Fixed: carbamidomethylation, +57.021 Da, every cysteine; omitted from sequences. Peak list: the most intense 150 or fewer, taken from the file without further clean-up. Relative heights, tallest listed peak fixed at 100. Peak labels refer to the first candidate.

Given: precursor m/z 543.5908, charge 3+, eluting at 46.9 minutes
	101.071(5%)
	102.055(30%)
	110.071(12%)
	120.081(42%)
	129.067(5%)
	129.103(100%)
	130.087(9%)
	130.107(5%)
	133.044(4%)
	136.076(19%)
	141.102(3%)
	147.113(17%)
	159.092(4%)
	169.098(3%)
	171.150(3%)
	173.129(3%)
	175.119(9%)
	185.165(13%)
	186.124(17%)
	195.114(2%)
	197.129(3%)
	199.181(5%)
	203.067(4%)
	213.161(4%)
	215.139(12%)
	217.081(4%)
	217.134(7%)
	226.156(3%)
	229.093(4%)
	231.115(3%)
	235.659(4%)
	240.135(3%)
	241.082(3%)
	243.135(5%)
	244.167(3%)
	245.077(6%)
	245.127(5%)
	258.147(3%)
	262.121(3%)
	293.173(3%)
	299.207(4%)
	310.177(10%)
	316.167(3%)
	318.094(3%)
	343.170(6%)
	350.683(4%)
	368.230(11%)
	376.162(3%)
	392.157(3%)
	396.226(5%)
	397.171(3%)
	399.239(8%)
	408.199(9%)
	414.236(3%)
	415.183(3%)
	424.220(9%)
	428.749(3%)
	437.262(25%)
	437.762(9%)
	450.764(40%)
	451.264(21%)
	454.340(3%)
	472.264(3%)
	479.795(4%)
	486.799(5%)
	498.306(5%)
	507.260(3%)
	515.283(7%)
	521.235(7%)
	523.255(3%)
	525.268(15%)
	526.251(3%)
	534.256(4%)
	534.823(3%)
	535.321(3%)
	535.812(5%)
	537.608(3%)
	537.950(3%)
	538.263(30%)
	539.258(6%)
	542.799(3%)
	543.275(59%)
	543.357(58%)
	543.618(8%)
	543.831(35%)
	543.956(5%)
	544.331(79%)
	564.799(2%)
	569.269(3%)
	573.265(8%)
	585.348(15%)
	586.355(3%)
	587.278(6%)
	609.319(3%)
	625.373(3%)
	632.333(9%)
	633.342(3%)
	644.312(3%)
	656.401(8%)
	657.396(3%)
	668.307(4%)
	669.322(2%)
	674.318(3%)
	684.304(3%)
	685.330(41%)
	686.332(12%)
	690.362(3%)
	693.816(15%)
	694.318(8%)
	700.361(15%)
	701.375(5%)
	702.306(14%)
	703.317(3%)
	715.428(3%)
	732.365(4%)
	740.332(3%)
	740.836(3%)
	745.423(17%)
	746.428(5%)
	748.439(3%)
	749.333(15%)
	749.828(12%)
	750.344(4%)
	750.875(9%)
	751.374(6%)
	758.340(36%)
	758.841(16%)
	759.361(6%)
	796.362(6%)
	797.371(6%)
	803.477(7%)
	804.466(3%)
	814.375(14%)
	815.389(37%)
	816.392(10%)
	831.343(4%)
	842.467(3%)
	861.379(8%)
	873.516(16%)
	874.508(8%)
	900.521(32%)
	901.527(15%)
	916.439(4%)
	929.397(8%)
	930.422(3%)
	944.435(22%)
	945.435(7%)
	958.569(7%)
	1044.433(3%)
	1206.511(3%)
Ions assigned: 102.055 imm(E); 120.081 imm(F); 129.103 y_1-H2O; 130.087 y_1-NH3; 130.107 y_1-H2O 13C; 136.076 imm(Y); 147.113 y_1; 215.139 a_2; 243.135 b_2; 293.173 b_5^2+; 310.177 y_2; 318.094 int. SDD; 343.170 y_5^2+; 350.683 b_6^2+; 376.162 int. FNN; 392.157 int. NNY; 399.239 b_3; 408.199 b_7^2+; 424.220 y_3; 498.306 b_4; 521.235 y_4-NH3; 538.263 y_4; 668.307 y_5-NH3; 685.330 y_5; 686.332 y_5 13C; 693.816 y_11^2+; 694.318 y_11^2+ 13C; 700.361 b_6; 749.333 y_12-H2O^2+; 758.340 y_12^2+; 758.841 y_12^2+ 13C; 796.362 y_6-H2O; 797.371 y_6-H2O 13C; 814.375 y_6; 815.389 b_7; 816.392 b_7 13C; 916.439 a_8; 929.397 y_7; 944.435 b_8; 945.435 b_8 13C; 1044.433 y_8
Rank 1: IERVSDDEFNNYK 0.50; LERVSDDEFNNYK 0.50
Leucine and isoleucine cannot be told apart here.
Precursor neutral mass: 1627.751 Da

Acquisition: Conditions of this sample: material: tempeh; extract: SDS lysate, S-Trap tryptic peptides. Enzymatic digestion was performed using trypsin. Mass spectrometer Orbitrap Exploris 480, fragmentation HCD.